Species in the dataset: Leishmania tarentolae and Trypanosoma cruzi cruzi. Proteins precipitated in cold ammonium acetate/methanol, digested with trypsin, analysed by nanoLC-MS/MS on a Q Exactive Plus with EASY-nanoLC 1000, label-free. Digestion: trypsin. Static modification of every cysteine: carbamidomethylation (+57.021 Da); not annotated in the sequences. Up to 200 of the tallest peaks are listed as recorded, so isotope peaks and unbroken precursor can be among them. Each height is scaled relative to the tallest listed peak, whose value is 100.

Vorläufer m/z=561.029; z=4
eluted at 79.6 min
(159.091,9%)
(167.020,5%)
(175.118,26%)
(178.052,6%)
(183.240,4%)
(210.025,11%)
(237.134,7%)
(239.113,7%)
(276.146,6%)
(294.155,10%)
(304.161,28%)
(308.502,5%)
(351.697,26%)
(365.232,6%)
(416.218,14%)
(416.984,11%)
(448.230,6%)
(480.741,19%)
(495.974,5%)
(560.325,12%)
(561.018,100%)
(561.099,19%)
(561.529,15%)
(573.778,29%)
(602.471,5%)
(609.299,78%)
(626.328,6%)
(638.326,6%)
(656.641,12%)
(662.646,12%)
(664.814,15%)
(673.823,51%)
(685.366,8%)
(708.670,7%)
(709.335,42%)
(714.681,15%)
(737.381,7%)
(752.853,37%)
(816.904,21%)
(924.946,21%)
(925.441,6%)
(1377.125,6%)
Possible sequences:
1. VGVHTDKSAEAWEEIREER, almost certain
Mods: none; Chemical formula: C95H149N29O34; Matched intensity: 67%; Measured neutral mass: 2240.087 Da; Residues the ladder does not order: G2-V3, T5-D6, E10-A11, I15-E17
Peaks accounted for:
ion	m/z
y1	175.118
y2	304.161
y5++	351.697
y6++	416.218
y7++	480.741
y8++	573.778
y10++	673.823
y11++	709.335
y12++	752.853
y13++	816.904
y15++	924.946
y16+++	662.646
y18+++	714.681
b6	609.299
b7	737.381
b9++	448.230
y5-NH3	685.366
y10-H2O++	664.814
internal VH	237.134
internal HT	239.113
internal GVH	294.155
immonium W	159.091
y15++ M+1	925.441